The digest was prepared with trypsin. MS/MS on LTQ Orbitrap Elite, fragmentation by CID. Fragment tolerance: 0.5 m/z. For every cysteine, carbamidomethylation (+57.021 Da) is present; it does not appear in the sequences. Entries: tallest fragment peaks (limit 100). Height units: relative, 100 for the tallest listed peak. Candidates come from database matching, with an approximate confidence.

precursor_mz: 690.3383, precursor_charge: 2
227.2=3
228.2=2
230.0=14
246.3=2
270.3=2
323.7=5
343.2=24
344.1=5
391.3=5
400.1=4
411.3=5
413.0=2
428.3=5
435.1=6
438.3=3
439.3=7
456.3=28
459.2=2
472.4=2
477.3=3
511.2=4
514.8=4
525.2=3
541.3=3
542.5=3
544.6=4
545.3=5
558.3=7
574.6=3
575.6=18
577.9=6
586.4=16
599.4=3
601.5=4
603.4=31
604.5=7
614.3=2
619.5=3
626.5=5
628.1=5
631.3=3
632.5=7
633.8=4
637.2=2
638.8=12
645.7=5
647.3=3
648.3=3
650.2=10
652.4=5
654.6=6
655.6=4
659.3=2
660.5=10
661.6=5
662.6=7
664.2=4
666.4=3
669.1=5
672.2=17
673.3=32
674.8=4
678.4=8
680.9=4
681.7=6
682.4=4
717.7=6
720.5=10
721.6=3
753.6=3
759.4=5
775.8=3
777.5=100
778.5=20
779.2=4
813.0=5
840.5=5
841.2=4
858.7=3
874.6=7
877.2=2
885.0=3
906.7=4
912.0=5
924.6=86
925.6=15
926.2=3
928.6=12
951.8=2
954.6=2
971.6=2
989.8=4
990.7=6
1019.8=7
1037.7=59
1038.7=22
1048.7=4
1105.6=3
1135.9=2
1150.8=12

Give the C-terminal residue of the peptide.
Lysine, written K.

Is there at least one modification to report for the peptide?
Modifications to report: none.

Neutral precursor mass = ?
By the relation M = (m/z − 1.00728) × 2, M is 1378.662 Da.

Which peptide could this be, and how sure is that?
DNILFGSELDEK
Chance of being right: 99%
Other possibilities: n/a

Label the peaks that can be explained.
b2 (230.0); b3 (343.2); y3 (391.3); a4 (428.3); b4-18 (438.3); b4-17 (439.3); b4 (456.3); a5 or y10^2 (575.6); b5-17 (586.4); b5 (603.4); b5 M+1 (604.5); b6 (660.5); b6 M+1 (661.6); y6 (720.5); y6 M+1 (721.6); y7-18 (759.4); y7 (777.5); y7 M+1 (778.5); y8 (924.6); y8 M+1 (925.6); b9-18 (971.6); y9 (1037.7); y9 M+1 (1038.7); y10 (1150.8)

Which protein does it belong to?
Multidrug resistance-associated protein 1 (ABCC2, A0A8C0T222), residues 717 to 728 (not unique: other genes encoding it, 1).